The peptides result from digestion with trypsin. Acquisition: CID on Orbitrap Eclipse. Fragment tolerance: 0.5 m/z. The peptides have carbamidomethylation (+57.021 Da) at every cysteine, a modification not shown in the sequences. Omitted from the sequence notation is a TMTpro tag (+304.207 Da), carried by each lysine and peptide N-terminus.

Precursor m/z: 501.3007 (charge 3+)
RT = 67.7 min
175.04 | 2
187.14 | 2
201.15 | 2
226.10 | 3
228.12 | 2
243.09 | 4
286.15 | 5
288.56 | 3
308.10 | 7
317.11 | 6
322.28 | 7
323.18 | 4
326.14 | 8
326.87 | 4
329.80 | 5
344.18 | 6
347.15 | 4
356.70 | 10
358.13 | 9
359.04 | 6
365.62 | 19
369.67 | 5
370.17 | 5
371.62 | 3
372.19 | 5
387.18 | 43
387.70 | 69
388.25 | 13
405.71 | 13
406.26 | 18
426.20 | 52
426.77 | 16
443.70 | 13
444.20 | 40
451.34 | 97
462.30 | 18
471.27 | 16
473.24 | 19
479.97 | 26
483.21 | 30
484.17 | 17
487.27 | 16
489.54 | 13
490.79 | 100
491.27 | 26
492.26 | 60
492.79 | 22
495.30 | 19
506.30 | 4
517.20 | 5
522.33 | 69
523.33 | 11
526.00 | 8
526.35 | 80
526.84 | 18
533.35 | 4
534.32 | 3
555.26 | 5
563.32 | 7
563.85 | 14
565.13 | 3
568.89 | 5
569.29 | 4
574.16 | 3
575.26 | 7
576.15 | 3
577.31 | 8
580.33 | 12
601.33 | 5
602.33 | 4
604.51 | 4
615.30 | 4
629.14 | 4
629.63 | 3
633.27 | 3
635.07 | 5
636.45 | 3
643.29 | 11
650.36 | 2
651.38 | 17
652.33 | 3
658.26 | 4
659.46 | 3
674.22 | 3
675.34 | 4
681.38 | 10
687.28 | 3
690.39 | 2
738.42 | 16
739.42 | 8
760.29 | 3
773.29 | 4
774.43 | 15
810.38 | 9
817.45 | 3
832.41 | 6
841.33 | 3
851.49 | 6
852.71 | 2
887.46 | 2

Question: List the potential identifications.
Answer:
  ATGFGLEAK (99%)

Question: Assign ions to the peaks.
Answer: y1 451.34 | y2 522.33 | y3 651.38 | y8(2+) 563.85 | b4 681.38 | b5 738.42 | b6 851.49 | b6(2+) 426.20 | b7(2+) 490.79 | b8(2+) 526.35 | a3 506.30 | p-H2O(3+) 495.30 | y2 13C 523.33 | y3 13C 652.33 | b5 13C 739.42

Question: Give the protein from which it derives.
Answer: Acetyl-coenzyme A carboxyl transferase alpha chain (KY5_5712, A0A291QG11), residues 78 to 86 (shared; other genes: 1).

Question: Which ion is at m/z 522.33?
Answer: m/z: 522.33 | Ion: y2 | Description: the last 2 residues (AK), charge 1+